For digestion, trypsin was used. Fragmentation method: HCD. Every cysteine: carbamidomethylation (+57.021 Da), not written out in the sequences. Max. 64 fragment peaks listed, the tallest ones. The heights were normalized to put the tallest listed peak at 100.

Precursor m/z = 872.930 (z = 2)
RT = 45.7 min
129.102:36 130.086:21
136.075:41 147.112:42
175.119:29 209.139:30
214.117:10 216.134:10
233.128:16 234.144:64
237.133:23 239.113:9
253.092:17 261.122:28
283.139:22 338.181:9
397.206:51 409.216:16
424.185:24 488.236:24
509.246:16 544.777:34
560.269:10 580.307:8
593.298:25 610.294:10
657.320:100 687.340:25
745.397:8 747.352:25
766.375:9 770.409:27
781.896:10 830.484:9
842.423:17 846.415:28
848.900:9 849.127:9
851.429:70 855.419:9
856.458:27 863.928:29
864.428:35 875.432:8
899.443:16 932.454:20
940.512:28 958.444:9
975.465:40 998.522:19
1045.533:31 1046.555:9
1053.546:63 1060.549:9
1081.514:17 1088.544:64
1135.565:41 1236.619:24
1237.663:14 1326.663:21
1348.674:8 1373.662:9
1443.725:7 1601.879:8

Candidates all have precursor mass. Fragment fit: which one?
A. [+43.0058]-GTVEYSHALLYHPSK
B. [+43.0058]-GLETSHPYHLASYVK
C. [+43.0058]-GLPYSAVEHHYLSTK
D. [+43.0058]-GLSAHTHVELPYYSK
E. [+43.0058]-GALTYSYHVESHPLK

Best fit: D

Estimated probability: 99%
Labelled peaks: 129.102 y1-H2O+, 130.086 y1-NH3+, 136.075 imm. Y, 147.112 y1+, 209.139 internal HV-CO, 214.117 b2+, 216.134 y2-H2O+, 233.128 internal PY-CO, 234.144 y2+, 237.133 internal HV, 239.113 internal HT, 261.122 internal PY, 283.139 b3-H2O+, 338.181 internal THV, 397.206 y3+, 409.216 internal LSAH, 424.185 internal PYY, 488.236 b9++, 509.246 b5+, 544.777 b10++, 560.269 y4+, 593.298 b11++, 610.294 b6+, 657.320 y5+, 687.340 y11++, 747.352 b7+, 766.375 y13++, 770.409 y6+, 846.415 b8+, 863.928 precursor-H2O++, 864.428 precursor-NH3++, 899.443 y7+, 975.465 b9+, 998.522 y8+, 1060.549 a10+, 1088.544 b10+, 1135.565 y9+, 1236.619 y10+, 1348.674 b12+, 1373.662 y11+